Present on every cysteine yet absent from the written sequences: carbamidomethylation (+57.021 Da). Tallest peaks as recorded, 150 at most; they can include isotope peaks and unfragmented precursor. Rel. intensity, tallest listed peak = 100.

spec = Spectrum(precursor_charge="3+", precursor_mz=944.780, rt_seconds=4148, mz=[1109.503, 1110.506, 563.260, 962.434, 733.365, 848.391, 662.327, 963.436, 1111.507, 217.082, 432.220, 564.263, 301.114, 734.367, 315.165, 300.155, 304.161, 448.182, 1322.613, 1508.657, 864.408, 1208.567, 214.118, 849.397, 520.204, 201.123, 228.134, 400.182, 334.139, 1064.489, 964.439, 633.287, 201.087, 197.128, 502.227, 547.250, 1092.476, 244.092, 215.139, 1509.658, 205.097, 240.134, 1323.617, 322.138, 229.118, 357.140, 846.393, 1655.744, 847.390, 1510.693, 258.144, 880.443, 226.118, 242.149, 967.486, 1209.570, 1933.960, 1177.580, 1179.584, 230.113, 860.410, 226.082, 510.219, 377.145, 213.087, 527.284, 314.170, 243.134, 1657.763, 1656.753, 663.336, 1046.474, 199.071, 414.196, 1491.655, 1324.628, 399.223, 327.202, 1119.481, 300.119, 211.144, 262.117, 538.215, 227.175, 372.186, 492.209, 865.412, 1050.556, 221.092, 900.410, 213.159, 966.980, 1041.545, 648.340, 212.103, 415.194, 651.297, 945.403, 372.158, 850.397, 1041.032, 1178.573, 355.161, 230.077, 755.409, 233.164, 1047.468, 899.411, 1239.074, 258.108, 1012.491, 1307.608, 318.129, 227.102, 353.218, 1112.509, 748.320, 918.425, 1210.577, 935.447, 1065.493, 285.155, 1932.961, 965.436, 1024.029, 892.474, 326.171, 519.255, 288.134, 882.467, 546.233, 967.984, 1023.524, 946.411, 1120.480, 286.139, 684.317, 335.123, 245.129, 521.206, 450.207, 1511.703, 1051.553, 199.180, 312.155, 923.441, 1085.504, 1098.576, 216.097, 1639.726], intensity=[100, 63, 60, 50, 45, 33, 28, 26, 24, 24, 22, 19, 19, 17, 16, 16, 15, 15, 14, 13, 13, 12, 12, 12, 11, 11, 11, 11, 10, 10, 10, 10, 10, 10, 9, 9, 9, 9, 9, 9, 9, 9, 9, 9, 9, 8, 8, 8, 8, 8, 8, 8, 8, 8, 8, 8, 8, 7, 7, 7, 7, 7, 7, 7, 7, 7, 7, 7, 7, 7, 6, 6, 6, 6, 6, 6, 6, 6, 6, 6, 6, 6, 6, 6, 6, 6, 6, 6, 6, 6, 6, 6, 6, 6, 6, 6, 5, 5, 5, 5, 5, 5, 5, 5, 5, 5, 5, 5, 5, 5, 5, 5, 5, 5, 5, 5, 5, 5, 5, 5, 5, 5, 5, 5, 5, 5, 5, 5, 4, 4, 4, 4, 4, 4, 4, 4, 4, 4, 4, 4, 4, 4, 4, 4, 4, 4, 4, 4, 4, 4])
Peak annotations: 304.161 -> y2 | 432.220 -> y3 | 563.260 -> y4 | 662.327 -> y5 | 733.365 -> y6 | 848.391 -> y7 | 962.434 -> y8 | 1109.503 -> y9 | 1208.567 -> y10 | 1322.613 -> y11 | 1655.744 -> y14 | 217.082 -> b2 | 318.129 -> b3 | 538.215 -> b5 | 651.297 -> b6 | 864.408 -> b8 | 935.447 -> b9 | 1064.489 -> b10 | 1177.580 -> b11 | 1510.693 -> b14 | 415.194 -> y3-NH3 | 546.233 -> y4-NH3 | 1092.476 -> y9-NH3 | 1491.655 -> y13-NH3 | 199.071 -> b2-H2O | 300.119 -> b3-H2O | 357.140 -> b4-H2O | 520.204 -> b5-H2O | 633.287 -> b6-H2O | 748.320 -> b7-NH3 | 846.393 -> b8-H2O | 918.425 -> b9-NH3 | 1046.474 -> b10-H2O | 1307.608 -> b12-NH3 | 510.219 -> a5 | 201.087 -> internal-AE | 205.097 -> internal-FG | 214.118 -> internal-NV | 215.139 -> internal-EI-CO | 216.097 -> internal-EN-CO | 221.092 -> internal-GY | 226.082 -> internal-EN-H2O | 228.134 -> internal-LN | 230.077 -> internal-ND | 230.113 -> internal-QE-CO | 243.134 -> internal-EI | 244.092 -> internal-EN | 258.108 -> internal-QE | 262.117 -> internal-FN | 285.155 -> internal-NVA | 286.139 -> internal-DAV | 300.155 -> internal-VAE | 301.114 -> internal-GEN | 314.170 -> internal-AEI | 322.138 -> internal-TGY | 327.202 -> internal-LNV | 334.139 -> internal-FGE | 377.145 -> internal-FND | 400.182 -> internal-GENV | 414.196 -> internal-NVAE | 448.182 -> internal-FGEN | 521.206 -> b5-H2O 13C | 564.263 -> y4 13C | 663.336 -> y5 13C | 734.367 -> y6 13C | 847.390 -> b8-H2O 13C | 849.397 -> y7 13C | 850.397 -> y7 13C2 | 865.412 -> b8 13C | 963.436 -> y8 13C | 964.439 -> y8 13C2 | 965.436 -> y8 13C3 | 1047.468 -> b10-H2O 13C | 1065.493 -> b10 13C | 1110.506 -> y9 13C | 1111.507 -> y9 13C2 | 1112.509 -> y9 13C3 | 1178.573 -> b11 13C | 1179.584 -> b11 13C2 | 1209.570 -> y10 13C | 1210.577 -> y10 13C2 | 1323.617 -> y11 13C | 1324.628 -> y11 13C2 | 1511.703 -> b14 13C | 1656.753 -> y14 13C | 1657.763 -> y14 13C2
Proposed peptide: SETGYLNVAEIFGENVFNDAVMQER
Certainty: 99%
Formula: C123H186N32O43S; Calculated mass: 2831.3072 Da; Explained intensity: 73%; Cleavages seen: 18 of 24; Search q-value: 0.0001; From protein: Glutamate--ammonia ligase, catalytic domain protein (glnA, C7G5D7); Protein positions: 2-26; Species: Roseburia intestinalis; Observed mass: 2831.318 Da

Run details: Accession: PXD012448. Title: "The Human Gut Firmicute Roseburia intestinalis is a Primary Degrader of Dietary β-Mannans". Organism of origin: Roseburia intestinalis L1-82. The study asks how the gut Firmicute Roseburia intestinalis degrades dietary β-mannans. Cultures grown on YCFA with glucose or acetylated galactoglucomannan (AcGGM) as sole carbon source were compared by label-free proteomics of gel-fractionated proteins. Sample details: strain: L1-82; genome: PRJNA30005; medium: YCFA with 0.5% glucose; time: mid-exponential phase. Digestion enzyme: trypsin. The mass spectrometer used was Q Exactive, with HCD as the fragmentation method.